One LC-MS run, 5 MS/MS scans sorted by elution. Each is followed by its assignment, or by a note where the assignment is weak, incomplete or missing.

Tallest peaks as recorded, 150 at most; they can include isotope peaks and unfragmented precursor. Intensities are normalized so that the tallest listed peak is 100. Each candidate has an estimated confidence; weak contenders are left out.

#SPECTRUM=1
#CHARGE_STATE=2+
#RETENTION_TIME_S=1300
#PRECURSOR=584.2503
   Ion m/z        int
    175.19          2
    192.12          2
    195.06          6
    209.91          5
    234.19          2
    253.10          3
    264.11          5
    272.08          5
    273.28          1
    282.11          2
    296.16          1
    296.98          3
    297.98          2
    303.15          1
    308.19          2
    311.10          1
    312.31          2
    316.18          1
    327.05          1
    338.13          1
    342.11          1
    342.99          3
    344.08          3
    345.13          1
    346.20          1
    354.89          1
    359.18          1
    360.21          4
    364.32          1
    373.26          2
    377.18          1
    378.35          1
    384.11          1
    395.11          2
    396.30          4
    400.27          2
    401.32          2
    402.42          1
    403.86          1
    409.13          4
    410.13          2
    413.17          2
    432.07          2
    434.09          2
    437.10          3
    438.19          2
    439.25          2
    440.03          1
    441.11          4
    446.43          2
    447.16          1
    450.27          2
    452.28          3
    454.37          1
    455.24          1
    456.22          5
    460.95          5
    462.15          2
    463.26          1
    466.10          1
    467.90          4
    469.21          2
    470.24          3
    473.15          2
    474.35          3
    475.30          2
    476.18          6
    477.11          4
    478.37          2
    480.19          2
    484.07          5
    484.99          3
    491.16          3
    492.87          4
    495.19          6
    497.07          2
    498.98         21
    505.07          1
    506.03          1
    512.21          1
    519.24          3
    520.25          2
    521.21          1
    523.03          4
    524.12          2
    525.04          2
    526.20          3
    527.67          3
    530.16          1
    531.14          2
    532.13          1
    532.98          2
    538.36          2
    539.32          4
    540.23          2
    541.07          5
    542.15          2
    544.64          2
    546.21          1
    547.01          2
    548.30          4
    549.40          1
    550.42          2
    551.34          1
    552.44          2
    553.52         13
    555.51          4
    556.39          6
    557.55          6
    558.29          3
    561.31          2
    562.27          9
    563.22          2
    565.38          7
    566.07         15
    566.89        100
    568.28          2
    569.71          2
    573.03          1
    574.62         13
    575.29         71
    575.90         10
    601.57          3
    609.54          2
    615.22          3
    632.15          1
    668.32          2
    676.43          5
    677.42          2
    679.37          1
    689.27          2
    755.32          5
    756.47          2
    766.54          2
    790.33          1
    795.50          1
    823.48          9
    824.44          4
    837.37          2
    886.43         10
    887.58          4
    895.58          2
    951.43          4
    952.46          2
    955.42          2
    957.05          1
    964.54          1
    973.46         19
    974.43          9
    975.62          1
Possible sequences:
  GHSMSDSGAYR | strong, 95%
Fragment matches: 409.13 (y3), 553.52 (y5), 668.32 (y6), 755.32 (y7), 886.43 (y8), 973.46 (y9), 195.06 (b2), 282.11 (b3), 615.22 (b6), 264.11 (b3-H2O), 395.11 (b4-H2O), 575.29 (precursor-H2O 2+), 756.47 (y7 isotope), 887.58 (y8 isotope), 974.43 (y9 isotope)

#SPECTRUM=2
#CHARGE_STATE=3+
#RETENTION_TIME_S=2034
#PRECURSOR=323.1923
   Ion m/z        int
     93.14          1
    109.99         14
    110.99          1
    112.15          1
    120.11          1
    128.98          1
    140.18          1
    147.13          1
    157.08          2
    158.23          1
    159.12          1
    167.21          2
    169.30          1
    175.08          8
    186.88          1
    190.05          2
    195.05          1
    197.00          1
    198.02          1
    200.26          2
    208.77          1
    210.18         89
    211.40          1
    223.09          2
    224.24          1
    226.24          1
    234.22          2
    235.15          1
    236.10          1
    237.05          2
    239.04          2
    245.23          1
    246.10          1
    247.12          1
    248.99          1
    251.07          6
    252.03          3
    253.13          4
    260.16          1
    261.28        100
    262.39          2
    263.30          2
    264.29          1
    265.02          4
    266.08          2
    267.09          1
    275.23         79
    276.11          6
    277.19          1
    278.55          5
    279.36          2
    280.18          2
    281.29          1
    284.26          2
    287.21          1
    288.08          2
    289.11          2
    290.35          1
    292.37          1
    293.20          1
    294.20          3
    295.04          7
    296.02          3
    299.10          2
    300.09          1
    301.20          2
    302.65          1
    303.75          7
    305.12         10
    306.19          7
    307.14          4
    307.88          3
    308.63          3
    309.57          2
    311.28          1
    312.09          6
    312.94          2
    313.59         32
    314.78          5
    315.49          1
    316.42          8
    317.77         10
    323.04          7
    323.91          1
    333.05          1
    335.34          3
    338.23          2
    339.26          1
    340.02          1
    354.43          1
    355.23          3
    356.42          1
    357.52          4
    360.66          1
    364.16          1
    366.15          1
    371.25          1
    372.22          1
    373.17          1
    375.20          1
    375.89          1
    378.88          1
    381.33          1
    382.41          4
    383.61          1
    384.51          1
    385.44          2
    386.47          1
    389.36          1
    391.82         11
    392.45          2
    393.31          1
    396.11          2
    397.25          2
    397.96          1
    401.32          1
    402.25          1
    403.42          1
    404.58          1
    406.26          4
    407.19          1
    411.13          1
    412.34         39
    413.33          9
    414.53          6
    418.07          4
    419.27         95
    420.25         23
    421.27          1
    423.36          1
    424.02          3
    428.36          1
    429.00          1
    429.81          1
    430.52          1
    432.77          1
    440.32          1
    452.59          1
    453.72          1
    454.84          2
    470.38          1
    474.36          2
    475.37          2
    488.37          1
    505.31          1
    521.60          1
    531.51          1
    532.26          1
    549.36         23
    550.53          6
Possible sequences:
  RVVGHPFR | strong, 90%
Fragment matches: 175.08 (y1), 419.27 (y3), 210.18 (y3 2+), 355.23 (b3), 412.34 (b4), 549.36 (b5), 275.23 (b5 2+), 305.12 (y2-NH3), 109.99 (immonium H), 413.33 (b4 isotope), 420.25 (y3 isotope), 550.53 (b5 isotope)

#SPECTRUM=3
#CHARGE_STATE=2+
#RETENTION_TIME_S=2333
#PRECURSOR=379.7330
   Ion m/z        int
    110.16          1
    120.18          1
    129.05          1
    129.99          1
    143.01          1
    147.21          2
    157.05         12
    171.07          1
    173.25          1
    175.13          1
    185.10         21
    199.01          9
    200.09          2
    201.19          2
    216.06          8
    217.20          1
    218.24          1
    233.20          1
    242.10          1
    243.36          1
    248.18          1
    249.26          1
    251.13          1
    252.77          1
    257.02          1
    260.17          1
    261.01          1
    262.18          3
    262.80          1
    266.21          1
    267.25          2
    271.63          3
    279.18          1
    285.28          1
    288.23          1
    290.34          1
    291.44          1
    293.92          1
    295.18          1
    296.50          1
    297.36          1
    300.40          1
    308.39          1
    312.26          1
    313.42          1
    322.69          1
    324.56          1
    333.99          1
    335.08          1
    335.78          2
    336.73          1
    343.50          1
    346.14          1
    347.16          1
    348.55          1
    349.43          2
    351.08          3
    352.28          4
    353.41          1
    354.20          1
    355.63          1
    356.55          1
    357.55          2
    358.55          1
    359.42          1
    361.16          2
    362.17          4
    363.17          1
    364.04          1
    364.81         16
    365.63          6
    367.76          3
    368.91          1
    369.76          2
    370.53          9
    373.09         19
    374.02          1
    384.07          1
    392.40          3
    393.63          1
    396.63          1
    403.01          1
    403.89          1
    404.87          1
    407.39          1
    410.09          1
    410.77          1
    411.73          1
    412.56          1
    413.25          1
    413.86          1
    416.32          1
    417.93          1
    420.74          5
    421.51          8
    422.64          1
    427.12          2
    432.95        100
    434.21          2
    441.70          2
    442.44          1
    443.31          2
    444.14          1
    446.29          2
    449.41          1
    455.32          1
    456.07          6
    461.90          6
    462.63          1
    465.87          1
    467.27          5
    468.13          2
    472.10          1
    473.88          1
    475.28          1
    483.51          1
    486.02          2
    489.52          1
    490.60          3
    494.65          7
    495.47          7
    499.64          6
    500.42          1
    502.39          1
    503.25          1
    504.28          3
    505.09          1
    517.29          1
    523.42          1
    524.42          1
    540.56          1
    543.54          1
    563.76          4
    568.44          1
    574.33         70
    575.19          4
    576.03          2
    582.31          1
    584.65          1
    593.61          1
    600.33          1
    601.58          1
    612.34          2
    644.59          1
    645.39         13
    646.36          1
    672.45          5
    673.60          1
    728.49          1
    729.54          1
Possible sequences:
  LAGAWIK | strong, 90%
Fragment matches: 574.33 (y5), 645.39 (y6), 185.10 (b2), 157.05 (a2), 370.53 (precursor-H2O 2+), 575.19 (y5 isotope), 646.36 (y6 isotope)

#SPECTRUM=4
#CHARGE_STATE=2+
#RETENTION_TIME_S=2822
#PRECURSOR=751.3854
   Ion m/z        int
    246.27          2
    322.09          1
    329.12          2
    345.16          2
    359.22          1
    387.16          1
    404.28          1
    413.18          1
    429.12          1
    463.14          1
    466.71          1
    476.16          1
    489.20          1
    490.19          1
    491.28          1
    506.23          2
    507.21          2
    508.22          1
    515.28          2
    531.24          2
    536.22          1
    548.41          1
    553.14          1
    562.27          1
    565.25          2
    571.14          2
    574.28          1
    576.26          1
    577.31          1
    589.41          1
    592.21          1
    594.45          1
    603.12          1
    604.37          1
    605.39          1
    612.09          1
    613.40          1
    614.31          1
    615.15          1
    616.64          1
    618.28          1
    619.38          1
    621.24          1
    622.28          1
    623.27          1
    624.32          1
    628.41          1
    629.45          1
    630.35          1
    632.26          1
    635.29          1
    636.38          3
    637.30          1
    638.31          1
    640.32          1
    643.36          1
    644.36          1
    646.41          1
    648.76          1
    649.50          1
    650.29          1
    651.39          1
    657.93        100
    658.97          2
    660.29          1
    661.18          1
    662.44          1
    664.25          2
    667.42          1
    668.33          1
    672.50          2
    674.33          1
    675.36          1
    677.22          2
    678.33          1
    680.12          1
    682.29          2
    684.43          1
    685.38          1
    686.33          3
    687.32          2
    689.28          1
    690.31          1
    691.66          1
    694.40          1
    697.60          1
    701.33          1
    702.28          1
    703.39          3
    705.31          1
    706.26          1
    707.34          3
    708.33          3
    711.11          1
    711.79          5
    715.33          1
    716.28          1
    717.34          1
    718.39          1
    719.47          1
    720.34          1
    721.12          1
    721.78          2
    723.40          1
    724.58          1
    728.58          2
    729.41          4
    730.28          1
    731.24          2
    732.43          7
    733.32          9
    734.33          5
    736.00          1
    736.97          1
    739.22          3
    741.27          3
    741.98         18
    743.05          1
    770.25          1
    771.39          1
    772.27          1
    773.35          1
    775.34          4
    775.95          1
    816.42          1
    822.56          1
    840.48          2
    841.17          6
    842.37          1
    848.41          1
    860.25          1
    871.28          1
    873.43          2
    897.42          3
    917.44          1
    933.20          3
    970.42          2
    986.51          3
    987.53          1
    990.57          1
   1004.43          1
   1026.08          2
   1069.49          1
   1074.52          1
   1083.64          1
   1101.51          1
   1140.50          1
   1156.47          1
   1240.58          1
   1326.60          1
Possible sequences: no peptide assigned

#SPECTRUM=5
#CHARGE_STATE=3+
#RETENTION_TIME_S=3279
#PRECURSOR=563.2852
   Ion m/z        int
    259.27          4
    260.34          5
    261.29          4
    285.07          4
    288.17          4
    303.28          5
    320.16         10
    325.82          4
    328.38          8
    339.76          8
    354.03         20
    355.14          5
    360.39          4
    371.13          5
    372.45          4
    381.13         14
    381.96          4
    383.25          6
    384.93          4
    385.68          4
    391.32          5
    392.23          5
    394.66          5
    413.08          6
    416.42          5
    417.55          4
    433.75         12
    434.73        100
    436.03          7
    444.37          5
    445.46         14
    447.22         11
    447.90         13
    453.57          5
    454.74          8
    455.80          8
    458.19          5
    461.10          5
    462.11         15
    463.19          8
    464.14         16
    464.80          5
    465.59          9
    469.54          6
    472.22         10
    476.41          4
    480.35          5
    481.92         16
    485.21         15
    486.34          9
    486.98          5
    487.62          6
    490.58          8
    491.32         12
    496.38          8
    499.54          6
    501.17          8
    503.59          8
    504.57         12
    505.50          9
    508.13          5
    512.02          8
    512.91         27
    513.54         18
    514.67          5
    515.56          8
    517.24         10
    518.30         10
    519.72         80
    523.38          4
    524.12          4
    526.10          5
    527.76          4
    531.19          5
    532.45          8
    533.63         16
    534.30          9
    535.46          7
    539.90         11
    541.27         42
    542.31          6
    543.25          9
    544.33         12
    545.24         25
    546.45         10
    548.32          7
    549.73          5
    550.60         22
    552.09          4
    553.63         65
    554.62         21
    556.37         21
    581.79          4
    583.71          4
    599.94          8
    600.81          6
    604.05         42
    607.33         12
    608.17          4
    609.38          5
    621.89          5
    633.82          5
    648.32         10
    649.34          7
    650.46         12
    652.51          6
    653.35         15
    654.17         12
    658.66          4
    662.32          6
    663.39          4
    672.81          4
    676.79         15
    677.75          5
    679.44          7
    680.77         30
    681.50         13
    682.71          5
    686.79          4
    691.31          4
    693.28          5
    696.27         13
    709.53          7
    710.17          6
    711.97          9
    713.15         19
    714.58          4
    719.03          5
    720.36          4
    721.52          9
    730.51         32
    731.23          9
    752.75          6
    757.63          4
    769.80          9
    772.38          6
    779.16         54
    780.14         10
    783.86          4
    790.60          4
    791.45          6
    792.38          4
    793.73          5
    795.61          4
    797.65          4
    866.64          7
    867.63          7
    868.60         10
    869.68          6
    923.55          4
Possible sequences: no reliable match

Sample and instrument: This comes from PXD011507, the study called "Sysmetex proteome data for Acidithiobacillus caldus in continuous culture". The biological source of the sample is Acidithiobacillus caldus. Sample details: strain: DSM 8584; genome: GCF_000175575.2; setting: axenic continuous culture, 38 °C; medium: Mackintosh basal salt medium with 5 mM potassium tetrathionate, pH 2.0. Protease: trypsin. Data were collected with CID fragmentation on LTQ Orbitrap Elite. MS2 resolution: low (0.5 m/z tolerance).